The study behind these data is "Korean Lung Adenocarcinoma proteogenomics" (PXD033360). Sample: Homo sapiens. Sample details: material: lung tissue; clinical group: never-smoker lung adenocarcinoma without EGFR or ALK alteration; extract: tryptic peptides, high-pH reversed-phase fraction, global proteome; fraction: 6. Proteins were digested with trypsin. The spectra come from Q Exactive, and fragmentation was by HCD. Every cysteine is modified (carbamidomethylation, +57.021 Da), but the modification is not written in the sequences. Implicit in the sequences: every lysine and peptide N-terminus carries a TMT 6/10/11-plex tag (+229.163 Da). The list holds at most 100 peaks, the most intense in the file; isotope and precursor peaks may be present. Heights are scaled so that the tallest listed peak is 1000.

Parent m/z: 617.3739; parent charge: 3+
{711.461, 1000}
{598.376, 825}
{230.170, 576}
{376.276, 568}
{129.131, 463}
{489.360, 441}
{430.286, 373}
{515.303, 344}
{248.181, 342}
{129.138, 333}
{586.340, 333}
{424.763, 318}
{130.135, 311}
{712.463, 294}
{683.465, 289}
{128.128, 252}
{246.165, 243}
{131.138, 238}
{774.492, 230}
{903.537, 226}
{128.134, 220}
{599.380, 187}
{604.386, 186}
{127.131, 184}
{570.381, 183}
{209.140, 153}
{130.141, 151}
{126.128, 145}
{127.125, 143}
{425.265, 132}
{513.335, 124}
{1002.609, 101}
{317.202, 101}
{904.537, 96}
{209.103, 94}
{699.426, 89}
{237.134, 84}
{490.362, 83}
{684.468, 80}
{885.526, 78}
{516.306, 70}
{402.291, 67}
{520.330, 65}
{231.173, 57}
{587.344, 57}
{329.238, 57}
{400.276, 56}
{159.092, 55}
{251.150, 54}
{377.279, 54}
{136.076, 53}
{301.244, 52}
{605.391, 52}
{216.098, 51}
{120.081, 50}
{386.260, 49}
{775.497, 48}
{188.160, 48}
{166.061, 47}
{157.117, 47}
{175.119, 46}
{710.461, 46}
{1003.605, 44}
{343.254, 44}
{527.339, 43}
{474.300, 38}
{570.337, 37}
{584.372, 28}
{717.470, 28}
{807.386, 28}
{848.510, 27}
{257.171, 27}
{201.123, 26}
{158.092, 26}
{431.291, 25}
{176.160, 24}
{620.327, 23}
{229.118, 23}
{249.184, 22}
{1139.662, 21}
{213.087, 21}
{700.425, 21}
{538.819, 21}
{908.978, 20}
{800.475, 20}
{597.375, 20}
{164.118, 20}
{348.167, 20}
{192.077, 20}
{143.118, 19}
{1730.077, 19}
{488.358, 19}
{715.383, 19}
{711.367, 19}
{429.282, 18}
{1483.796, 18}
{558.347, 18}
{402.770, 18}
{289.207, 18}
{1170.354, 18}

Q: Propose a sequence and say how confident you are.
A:
#1 SLPAIHVEGLDIK (prob. 0.99)

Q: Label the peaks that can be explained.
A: 376.276 y1 +K, 489.360 y2 +I, 604.386 y3 +D, 717.470 y4 +L, 774.492 y5 +G, 903.537 y6 +E, 1002.609 y7 +V, 1139.662 y8 +H, 570.337 y8 2+, 317.202 b1 +S, 430.286 b2 +L, 527.339 b3 +P, 598.376 b4 +A, 711.461 b5 +I, 424.763 b6 2+ +H, 474.300 b7 2+ +V, 538.819 b8 2+ +E, 885.526 y6-H2O, 289.207 a1, 402.291 a2, 570.381 a4, 683.465 a5, 201.123 int(VE-CO), 209.140 int(HV-CO), 229.118 int(VE), 237.134 int(HV), 251.150 int(IH), 230.170 intact tag, 126.128 tag reporter, 127.125 tag reporter, 127.131 tag reporter, 128.128 tag reporter, 128.134 tag reporter, 129.131 tag reporter, 129.138 tag reporter, 130.135 tag reporter, 130.141 tag reporter, 131.138 tag reporter, 231.173 intact tag isotope, 377.279 y1 isotope, 425.265 b6 2+ isotope, 431.291 b2 isotope, 490.362 y2 isotope, 599.380 b4 isotope, 605.391 y3 isotope, 684.468 a5 isotope, 712.463 b5 isotope, 775.497 y5 isotope, 904.537 y6 isotope, 1003.605 y7 isotope

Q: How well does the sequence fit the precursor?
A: The expected m/z is 617.3766, making the error -4.3 ppm.

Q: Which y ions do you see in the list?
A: y1, y2, y3, y4, y5, y6, y7 and y8.